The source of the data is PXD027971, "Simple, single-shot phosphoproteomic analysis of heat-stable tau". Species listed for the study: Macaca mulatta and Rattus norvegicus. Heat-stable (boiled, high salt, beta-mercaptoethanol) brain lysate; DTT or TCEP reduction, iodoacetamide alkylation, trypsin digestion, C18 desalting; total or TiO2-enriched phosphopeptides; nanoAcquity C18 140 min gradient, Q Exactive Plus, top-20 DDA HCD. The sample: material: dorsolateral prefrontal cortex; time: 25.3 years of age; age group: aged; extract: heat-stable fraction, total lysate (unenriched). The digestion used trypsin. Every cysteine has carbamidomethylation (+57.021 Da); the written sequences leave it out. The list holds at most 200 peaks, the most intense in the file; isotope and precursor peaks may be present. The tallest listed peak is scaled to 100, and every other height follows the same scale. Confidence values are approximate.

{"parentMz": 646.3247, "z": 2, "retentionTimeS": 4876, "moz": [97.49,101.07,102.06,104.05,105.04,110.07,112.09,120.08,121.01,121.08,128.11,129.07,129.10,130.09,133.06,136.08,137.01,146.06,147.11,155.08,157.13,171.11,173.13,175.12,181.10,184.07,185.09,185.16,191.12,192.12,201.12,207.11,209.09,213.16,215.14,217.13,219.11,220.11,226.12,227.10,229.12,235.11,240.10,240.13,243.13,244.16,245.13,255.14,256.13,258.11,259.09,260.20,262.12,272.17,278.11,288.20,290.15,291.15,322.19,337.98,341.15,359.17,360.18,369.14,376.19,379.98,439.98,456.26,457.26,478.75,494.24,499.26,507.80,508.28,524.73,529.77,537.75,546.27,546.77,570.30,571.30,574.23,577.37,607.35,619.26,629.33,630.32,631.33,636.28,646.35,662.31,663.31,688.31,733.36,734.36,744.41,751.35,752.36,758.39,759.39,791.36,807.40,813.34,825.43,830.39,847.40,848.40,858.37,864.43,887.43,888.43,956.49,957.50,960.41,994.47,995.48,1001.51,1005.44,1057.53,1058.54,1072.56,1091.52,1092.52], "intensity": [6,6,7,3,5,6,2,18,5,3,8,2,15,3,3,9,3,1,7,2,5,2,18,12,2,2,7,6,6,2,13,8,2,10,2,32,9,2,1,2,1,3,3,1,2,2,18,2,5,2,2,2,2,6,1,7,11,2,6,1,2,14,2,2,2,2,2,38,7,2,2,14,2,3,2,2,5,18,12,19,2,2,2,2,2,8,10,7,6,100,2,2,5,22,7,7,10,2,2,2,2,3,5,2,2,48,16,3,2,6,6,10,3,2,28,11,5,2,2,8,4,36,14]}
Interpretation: VTPFNYNPSPR
Conf.: 0.99
Modified residues: none; Monoisotopic mass: 1290.6357 Da; Precursor error: -0.6 ppm; Bonds covered: 8 of 10; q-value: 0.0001; Neutral mass: 1290.635 Da
Annotation: 112.09 imm(R-NH3) | 120.08 imm(F) | 121.08 imm(F) 13C | 136.08 imm(Y) | 173.13 a_2 | 175.12 y_1 | 185.09 internal PS | 201.12 b_2 | 217.13 internal PF-CO | 245.13 internal PF | 255.14 y_2-NH3 | 262.12 internal FN | 272.17 y_2 | 278.11 internal NY | 359.17 internal PFN | 360.18 internal PFN 13C | 456.26 y_4 | 457.26 y_4 13C | 537.75 y_9-NH3++ | 546.27 y_9++ | 546.77 y_9++ 13C | 570.30 y_5 | 571.30 y_5 13C | 733.36 y_6 | 734.36 y_6 13C | 830.39 y_7-NH3 | 847.40 y_7 | 848.40 y_7 13C | 994.47 y_8 | 995.48 y_8 13C | 1091.52 y_9 | 1092.52 y_9 13C